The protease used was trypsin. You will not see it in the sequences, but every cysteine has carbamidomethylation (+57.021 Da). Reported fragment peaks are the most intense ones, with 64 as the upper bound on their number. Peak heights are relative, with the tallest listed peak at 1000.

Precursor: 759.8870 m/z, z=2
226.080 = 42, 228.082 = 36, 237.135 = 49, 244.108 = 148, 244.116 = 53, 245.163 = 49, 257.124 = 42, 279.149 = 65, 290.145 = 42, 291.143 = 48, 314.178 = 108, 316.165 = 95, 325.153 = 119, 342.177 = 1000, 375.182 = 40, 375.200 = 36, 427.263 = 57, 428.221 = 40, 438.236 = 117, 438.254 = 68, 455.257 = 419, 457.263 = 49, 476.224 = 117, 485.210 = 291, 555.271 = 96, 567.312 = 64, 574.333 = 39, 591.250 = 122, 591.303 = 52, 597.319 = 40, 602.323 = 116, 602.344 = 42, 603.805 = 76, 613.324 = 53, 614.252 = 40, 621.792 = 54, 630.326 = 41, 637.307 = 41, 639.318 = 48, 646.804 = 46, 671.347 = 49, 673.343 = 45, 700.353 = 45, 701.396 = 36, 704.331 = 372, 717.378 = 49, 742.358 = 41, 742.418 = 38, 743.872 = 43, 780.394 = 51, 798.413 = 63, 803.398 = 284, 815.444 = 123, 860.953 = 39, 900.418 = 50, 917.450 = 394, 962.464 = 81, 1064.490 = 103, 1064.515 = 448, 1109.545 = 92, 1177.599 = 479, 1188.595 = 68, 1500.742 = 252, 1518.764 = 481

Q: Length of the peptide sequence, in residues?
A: 12 amino acid residues.

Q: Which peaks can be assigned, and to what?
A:
290.15,y2+ +DR
476.22,y3+ +W
591.25,y4+ +D
704.33,y5+ +L
803.40,y6+ +V
917.45,y7+ +N
1064.52,y8+ +F
1177.60,y9+ +I
342.18,b3+ +NQV
455.26,b4+ +I
602.32,b5+ +F
815.44,b7+ +NV
900.42,y7-NH3+
630.33,y10-NH3++
226.08,b2-NH3+
325.15,b3-NH3+
438.24,b4-NH3+
798.41,b7-NH3+
314.18,a3+
427.26,a4+
574.33,a5+
1518.76,p+
375.20,IFN internal

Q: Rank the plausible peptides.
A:
1. NQVIFNVLDWDR, probability 99%

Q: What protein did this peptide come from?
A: Tricalbin-3 (TCB3, Q03640), residues 1196 to 1207.